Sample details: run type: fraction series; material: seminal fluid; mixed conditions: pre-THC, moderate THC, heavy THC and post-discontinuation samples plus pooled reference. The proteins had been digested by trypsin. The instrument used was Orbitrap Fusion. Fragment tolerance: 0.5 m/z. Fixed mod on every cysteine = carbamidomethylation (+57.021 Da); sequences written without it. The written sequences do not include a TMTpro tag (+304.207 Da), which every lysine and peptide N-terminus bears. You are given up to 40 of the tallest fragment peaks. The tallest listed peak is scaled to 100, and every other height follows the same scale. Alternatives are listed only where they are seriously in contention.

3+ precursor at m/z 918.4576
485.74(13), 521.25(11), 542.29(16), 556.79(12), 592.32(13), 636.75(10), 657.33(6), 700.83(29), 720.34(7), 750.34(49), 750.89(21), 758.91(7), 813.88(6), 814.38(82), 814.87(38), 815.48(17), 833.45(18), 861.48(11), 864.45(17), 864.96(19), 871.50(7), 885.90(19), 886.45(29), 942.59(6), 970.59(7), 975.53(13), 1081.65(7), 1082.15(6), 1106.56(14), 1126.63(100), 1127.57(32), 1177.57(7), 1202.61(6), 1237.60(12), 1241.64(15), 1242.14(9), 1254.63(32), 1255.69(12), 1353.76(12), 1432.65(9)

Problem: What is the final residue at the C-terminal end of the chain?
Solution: Arginine, i.e. R.

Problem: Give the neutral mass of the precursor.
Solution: The neutral mass is 2752.351 Da, from (m/z − 1.00728) × 3.

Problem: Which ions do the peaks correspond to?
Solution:
485.74: b7 2+
521.25: b8 2+
542.29: y5
556.79: b9 2+
592.32: b3
636.75: b10 2+
657.33: y6
700.83: b11 2+
720.34: b5
750.34: b12 2+
814.38: b13 2+
833.45: b6
871.50: y8
970.59: b7
1081.65: y21 2+
1106.56: b19 2+
1126.63: y11
1127.57: y11 isotope
1177.57: b21 2+
1237.60: y12-NH3
1241.64: b22 2+
1254.63: y12
1255.69: y12 isotope
1353.76: y13

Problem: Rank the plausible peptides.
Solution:
1. DGDGALHAACQVQPSATLDAAQPR: high, 99%

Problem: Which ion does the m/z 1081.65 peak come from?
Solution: The peak at m/z 1081.65 is y21 2+: the last 21 residues (GALHAACQVQPSATLDAAQPR), charge 2+.